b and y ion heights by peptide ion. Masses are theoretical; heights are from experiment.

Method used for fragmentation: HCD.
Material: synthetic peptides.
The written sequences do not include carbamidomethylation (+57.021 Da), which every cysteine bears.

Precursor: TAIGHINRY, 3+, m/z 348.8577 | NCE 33
173.092:100 (b2)
182.081:30 (y1)
338.182:50 (y2)
351.688:470 (y5^2+)
380.198:340 (y6^2+)
436.741:60 (y7^2+)
452.225:450 (y3)
472.259:30 (y8^2+)
565.309:999 (y4)
702.368:140 (y5)
759.390:599 (y6)
872.474:20 (y7)

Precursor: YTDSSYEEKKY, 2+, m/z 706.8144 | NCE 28
182.081:70 (y1)
265.118:599 (b2)
310.176:330 (y2)
380.145:230 (b3)
438.271:280 (y3)
467.177:110 (b4)
473.729:20 (y7^2+)
517.245:170 (y8^2+)
554.209:50 (b5)
567.314:170 (y4)
574.759:420 (y9^2+)
616.278:320 (b10^2+)
625.283:929 (y10^2+)
696.356:180 (y5)
846.315:50 (b7)
859.420:280 (y6)
946.452:350 (y7)
975.358:80 (b8)
1033.484:450 (y8)
1103.453:70 (b9)
1148.511:999 (y9)
1231.548:110 (b10)
1249.558:300 (y10)

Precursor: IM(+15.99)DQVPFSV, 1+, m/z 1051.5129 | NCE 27
261.127:100 (b2)
376.154:50 (b3)
449.239:559 (y4)
504.212:370 (b4)
548.308:90 (y5)
603.281:999 (b5)
700.333:20 (b6)
847.402:80 (b7)
934.434:80 (b8)

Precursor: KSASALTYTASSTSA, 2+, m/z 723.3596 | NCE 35
177.087:999 (y2)
216.134:50 (b2)
278.135:240 (y3)
287.171:80 (b3)
365.167:60 (y4)
374.203:70 (b4)
411.721:40 (b8^2+)
445.241:260 (b5)
452.199:70 (y5)
462.245:270 (b9^2+)
497.764:70 (b10^2+)
541.280:100 (b11^2+)
558.325:420 (b6)
659.372:430 (b7)
822.436:450 (b8)
923.483:350 (b9)
994.520:330 (b10)
1081.552:190 (b11)
1168.584:50 (b12)

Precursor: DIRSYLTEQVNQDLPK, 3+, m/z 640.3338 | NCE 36
147.113:200 (y1)
229.118:50 (b2)
244.166:999 (y2)
357.250:200 (y3)
385.219:30 (b3)
425.227:70 (b7^2+)
472.277:170 (y4)
600.335:140 (y5)
603.312:30 (b10^2+)
635.315:599 (b5)
714.378:539 (y6)
748.399:709 (b6)
813.446:320 (y7)
849.446:340 (b7)
941.505:160 (y8)
978.489:420 (b8)
1070.548:90 (y9)
1106.548:300 (b9)
1205.616:30 (b10)

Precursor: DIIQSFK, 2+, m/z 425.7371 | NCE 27
147.113:50 (y1)
229.118:230 (b2)
294.181:50 (y2)
311.682:50 (y5^2+)
342.202:20 (b3)
381.213:190 (y3)
509.272:200 (y4)
622.356:999 (y5)